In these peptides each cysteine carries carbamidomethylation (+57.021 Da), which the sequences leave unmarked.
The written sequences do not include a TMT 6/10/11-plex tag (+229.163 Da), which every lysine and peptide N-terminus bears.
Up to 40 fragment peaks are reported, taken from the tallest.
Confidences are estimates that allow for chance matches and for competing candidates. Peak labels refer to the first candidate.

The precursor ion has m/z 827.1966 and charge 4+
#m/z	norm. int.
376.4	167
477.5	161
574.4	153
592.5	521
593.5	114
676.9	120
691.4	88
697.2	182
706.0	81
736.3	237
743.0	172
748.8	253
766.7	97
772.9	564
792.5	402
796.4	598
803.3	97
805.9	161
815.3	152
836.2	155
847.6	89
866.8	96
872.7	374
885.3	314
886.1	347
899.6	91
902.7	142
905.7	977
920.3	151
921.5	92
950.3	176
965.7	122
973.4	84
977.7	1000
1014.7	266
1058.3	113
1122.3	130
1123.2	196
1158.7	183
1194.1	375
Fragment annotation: 376.4 (y1), 477.5 (y2), 592.5 (y3), 691.4 (y4), 736.3 (b9++), 792.5 (b10++), 836.2 (b11++), 950.3 (b13++), 1014.7 (b14++), 1058.3 (b15++), 1194.1 (b18++), 574.4 (y3-H2O), 902.7 (y7-H2O), 593.5 (y3 iso1)
Plausible peptides:
1) LVPSQEETKLSVEESEAAGDGVDTK 0.99
Calculated monoisotopic mass: 3304.7494 Da
Precursor error: +2.4 ppm
Backbone bonds with an ion: 11 of 24
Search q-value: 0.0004
Source protein: Nuclear autoantigenic sperm protein (NASP, P49321)
Residues: 418-442
Neutral mass: 3304.757 Da
Residues the ladder does not order: L1-K9, V12-E13, E16-A18, G19-G21

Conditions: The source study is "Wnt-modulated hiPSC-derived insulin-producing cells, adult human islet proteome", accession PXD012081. Taxon: Homo sapiens. Conditions of this sample: run type: fraction series; material: hiPSC-derived pancreatic endocrine cells and adult pancreatic islets (mixed in TMT pool); extract: basic pH reversed-phase peptide fraction. Protease for the digest: trypsin. Setup: Orbitrap Fusion, CID. Fragments were measured at unit resolution, so match them within 0.5 m/z.